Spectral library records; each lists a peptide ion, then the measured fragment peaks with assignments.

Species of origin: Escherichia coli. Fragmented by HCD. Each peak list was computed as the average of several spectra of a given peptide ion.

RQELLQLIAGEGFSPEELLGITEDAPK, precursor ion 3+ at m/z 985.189
215.141	49	int(IT)
226.157	59	y2-H2O
227.104	159	int(PE)
228.136	62	?
244.095	107	int(GEG)
244.167	381	y2
292.132	69	int(GFS)
313.190	55	?
315.134	85	int(AGEG)
315.205	161	y3
356.148	264	int(PEE)
365.221	53	?
384.724	103	b6++
441.268	255	b7++
443.180	75	int(SPEE)
444.250	90	?
469.233	162	int(PEEL)
497.810	149	b8++
527.298	110	b4
533.330	111	b9++
549.235	56	?
556.265	66	?
561.840	57	b10++
573.292	95	?
582.318	77	int(PEELL)
640.388	170	b5
654.872	57	b12++
660.323	417	y6
681.361	100	?
706.375	225	y13++
749.891	50	y14++
768.443	455	b6
773.410	150	y7
830.431	936	y8
853.535	94	a7
881.527	655	b7
885.465	55	?
943.516	455	y9
966.623	117	a8
994.613	690	b8
1037.662	62	a9
1056.602	229	y10
1065.651	470	b9
1097.549	60	?
1122.672	167	b10
1169.589	52	?
1185.643	180	y11
1187.629	58	?
1223.705	51	a11
1251.715	315	b11
1308.737	332	b12
1314.688	98	y12
1411.743	999	y13
1414.745	51	?
1427.807	121	a13
1455.808	292	b13
1498.779	447	y14
1514.844	99	a14
1524.833	116	b14-H2O
1542.841	464	b14
1646.842	69	?
1702.867	159	y16
1888.946	86	y18
1959.980	90	y19
Est. probability: 0.99

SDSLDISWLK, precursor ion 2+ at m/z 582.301
101.071	106	?
102.055	116	?
104.053	81	?
110.072	288	?
115.050	183	?
120.081	823	?
129.066	39	?
129.102	375	y1-H2O
130.050	38	?
130.065	131	?
130.086	235	y1-NH3
131.081	209	?
136.076	455	?
143.118	160	?
147.113	429	y1
155.118	96	?
157.061	665	?
157.133	78	?
158.092	46	?
159.092	346	W immonium
169.133	83	?
171.113	139	?
173.128	533	?
175.071	571	a2
175.119	246	?
183.113	91	?
183.149	85	?
185.165	154	?
187.144	110	?
197.128	97	?
199.180	64	?
203.066	999	b2
211.144	55	?
213.160	134	?
215.139	132	?
228.134	51	?
233.165	87	?
242.150	97	?
242.186	43	y2-H2O
243.133	66	?
244.092	77	?
260.197	313	y2
270.145	61	?
271.103	59	?
272.087	448	b3-H2O
272.174	67	?
274.119	222	int(SW)
290.098	443	b3
298.140	114	?
339.166	70	?
357.177	254	?
369.191	86	?
385.172	91	b4-H2O
446.276	215	y3
484.218	160	?
500.198	58	b5-H2O
502.229	80	int(DISW)
518.209	53	b5
533.308	470	y4
646.393	345	y5
761.419	912	y6
874.502	228	y7
961.535	386	y8
Est. probability: 0.99

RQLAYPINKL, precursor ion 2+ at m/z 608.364
84.082	308	K-NH3 immonium
86.097	257	L/I immonium
87.056	65	N immonium
110.072	82	?
120.081	62	?
129.103	936	?
136.076	182	Y immonium
147.113	54	?
157.109	53	?
169.134	57	?
175.120	54	?
183.150	127	?
197.129	148	?
198.128	66	?
209.093	134	?
211.145	95	?
213.124	737	?
225.136	73	?
226.119	516	?
229.156	42	?
243.146	349	?
243.171	55	y2-NH3
244.129	38	?
260.198	337	y2
285.102	66	?
296.198	397	?
314.173	41	?
316.680	65	b5++
325.188	125	int(PIN)
339.203	78	?
357.214	102	y3-NH3
365.207	137	b6++
367.272	80	?
368.274	155	?
374.241	161	y3
395.267	142	?
396.270	262	?
398.187	101	?
436.257	92	?
441.294	40	a4
453.284	80	int(PINK)
469.290	201	b4
493.323	48	?
534.303	73	b9-NH3++
551.824	149	?
552.318	72	?
567.359	46	?
584.378	103	y5
590.852	60	?
591.344	55	?
591.839	38	?
599.365	65	precursor-H2O++
599.853	470	precursor-NH3++
604.357	199	a5
615.326	46	b5-NH3
632.353	999	b5
729.409	48	b6
814.495	500	a7
842.490	600	b7
859.519	58	?
928.542	104	a8
929.534	39	a8 iso1
939.503	39	b8-NH3
956.533	450	b8
Est. probability: 0.99

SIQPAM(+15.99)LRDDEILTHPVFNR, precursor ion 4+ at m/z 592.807
169.097	24	int(PA)
169.133	61	int(PV-CO)
173.128	979	a2
175.119	125	y1
185.129	52	?
185.165	97	?
187.144	37	int(LT-CO)
197.128	59	int(PV)
199.180	54	?
201.123	243	b2
215.139	60	int(LT)
218.150	27	?
239.114	54	int(TH)
242.149	34	int(IQ)
316.679	149	y5++
329.181	67	b3
355.070	211	?
385.208	121	y6++
435.731	49	y7++
436.230	92	y3
472.710	47	?
492.274	51	y8++
522.276	43	?
522.523	68	?
522.774	58	?
529.250	56	?
535.297	65	y4
538.276	142	?
538.526	125	?
575.640	54	y14+++
615.327	72	y5-NH3
627.322	50	?
632.350	999	y5
659.348	253	?
680.681	347	y17+++
682.342	50	?
691.345	64	?
696.032	85	?
696.360	198	?
717.364	156	?
717.695	277	?
769.408	150	y6
870.456	134	y7
944.413	56	?
983.536	54	y8
1055.442	59	?
1057.491	59	?
1170.572	46	?
1189.616	43	?
1253.616	51	?
1271.626	57	?
Est. probability: 0.99